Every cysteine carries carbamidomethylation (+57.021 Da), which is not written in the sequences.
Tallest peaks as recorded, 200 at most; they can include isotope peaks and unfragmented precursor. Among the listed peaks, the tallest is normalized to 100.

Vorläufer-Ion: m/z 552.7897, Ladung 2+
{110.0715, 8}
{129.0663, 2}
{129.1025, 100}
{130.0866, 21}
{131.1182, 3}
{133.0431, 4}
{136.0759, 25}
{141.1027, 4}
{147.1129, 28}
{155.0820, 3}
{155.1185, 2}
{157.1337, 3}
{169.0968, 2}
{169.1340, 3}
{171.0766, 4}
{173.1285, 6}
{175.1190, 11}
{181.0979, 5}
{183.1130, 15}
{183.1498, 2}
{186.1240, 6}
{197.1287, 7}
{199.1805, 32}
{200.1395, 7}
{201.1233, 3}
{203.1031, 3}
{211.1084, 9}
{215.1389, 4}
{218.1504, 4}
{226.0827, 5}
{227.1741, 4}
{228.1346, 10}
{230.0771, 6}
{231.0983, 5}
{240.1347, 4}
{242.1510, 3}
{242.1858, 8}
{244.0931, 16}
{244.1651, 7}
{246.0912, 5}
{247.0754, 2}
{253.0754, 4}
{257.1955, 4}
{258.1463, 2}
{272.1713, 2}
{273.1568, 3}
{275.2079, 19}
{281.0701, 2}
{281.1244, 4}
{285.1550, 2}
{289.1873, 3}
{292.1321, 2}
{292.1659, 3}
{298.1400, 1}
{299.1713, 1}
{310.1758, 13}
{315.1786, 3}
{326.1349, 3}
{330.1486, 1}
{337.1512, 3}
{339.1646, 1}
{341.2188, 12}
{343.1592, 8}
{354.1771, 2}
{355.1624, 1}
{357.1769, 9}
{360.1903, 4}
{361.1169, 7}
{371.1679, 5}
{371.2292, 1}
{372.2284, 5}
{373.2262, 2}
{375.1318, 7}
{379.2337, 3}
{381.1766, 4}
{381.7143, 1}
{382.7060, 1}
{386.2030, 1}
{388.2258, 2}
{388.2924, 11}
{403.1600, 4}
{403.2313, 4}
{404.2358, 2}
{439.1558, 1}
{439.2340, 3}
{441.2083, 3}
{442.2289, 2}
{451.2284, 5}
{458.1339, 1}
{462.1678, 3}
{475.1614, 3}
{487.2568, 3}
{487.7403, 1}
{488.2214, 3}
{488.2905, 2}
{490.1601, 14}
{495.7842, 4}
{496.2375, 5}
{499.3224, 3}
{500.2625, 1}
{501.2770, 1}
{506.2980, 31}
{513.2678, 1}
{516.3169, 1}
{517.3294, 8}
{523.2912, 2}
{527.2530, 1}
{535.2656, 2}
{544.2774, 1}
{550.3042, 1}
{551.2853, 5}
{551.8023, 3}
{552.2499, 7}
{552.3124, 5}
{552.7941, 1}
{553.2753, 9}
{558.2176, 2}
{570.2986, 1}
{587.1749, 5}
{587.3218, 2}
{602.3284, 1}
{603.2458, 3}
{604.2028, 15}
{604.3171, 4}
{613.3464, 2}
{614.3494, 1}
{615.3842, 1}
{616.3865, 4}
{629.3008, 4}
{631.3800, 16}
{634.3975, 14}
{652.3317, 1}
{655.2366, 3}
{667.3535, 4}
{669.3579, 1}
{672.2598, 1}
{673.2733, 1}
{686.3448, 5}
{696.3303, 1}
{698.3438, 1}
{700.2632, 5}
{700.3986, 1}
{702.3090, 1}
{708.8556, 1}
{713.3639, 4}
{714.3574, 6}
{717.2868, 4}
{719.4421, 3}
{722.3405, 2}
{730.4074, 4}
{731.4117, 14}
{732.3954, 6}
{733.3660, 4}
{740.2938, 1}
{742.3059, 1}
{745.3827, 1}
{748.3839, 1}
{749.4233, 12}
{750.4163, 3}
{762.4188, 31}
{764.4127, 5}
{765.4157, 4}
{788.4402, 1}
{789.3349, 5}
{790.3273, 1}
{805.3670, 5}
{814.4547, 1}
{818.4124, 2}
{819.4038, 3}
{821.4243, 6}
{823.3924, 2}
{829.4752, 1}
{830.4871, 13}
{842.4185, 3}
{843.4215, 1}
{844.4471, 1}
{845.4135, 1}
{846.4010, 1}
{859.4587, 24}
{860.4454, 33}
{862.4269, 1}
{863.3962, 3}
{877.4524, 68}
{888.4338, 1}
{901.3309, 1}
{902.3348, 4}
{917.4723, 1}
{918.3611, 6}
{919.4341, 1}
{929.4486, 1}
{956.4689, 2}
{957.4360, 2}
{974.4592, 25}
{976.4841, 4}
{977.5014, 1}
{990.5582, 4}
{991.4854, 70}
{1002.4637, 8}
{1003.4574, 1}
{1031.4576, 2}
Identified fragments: 147.11: y1 +K, 275.21: y2 +K, 388.29: y3 +L, 517.33: y4 +E, 631.38: y5 +N, 762.42: y6 +M, 381.71: y6 2+, 877.45: y7 +D, 439.23: y7 2+, 991.49: y8 +N, 228.13: b2 +IN, 343.16: b3 +D, 717.29: b6 +MNE, 129.10: y1-H2O, 130.09: y1-NH3, 257.20: y2-H2O, 499.32: y4-H2O, 745.38: y6-NH3, 974.46: y8-NH3, 487.74: y8-NH3 2+, 211.11: b2-NH3, 326.13: b3-NH3, 700.26: b6-NH3, 200.14: a2, 544.28: parent-NH3 2+, 552.79: parent 2+, 339.16: int(NEL-H2O), 357.18: int(NEL), 361.12: int(NDM), 371.23: int(ELK), 375.13: int(MNE), 475.16: int(NDMN), 488.22: int(MNEL), 490.16: int(DMNE)
ID: INDMNELKK (0.99)
Precursor mass error: +0.3 ppm
Explained intensity: 41%
Bond coverage: 8 of 8
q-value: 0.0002
Protein: Apolipophorins (LOC408961, A0A7M7SQ18)
Position in protein: 2723-2731
Organism: Apis mellifera
Precursor neutral mass: 1103.565 Da
Stretches of unproven order: none
Probably mixed in: IIQDKPVYK [z=2] - 227.17: b2, 310.18: y2, 506.30: y4, 634.40: y5, 749.42: y6, 990.56: y8

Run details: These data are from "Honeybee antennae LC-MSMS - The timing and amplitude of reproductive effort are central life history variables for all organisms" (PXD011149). Sample organism: Apis mellifera. Proteolytic enzyme: trypsin. MS/MS acquired on Q Exactive.